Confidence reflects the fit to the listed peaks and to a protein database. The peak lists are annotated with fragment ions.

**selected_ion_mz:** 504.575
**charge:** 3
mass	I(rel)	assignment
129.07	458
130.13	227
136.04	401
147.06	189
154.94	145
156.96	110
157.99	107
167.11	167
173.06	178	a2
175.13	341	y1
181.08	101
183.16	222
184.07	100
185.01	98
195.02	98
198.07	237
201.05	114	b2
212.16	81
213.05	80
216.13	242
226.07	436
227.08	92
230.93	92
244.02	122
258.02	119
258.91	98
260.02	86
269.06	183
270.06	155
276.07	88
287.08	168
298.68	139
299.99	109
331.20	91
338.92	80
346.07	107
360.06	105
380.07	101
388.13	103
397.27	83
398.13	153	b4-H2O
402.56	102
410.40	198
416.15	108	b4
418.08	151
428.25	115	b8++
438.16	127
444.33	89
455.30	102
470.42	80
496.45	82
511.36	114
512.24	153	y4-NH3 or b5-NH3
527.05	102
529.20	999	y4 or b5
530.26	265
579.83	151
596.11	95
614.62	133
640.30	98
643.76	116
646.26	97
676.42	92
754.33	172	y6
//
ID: EASQIDNPQPQER
Confidence in the match: near certain
PTMs: none; Molecular formula: C61H98N20O25; Explained intensity: 23%; Bonds covered: 5 of 12; Order not fixed by the main ion series: E1-A2, S3-Q4, I5-N7, Q9-E12

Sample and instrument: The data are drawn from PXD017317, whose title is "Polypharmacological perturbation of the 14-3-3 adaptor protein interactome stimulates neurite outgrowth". The specimen is from Rattus norvegicus. Experimental condition: material: cortical neuron lysate; time: 7 days in vitro; extract: GST-14-3-3 epsilon pull-down. Cleaved with trypsin. Note that the instrument was Orbitrap Fusion. The fragment scans are low resolution (about ±0.5 m/z).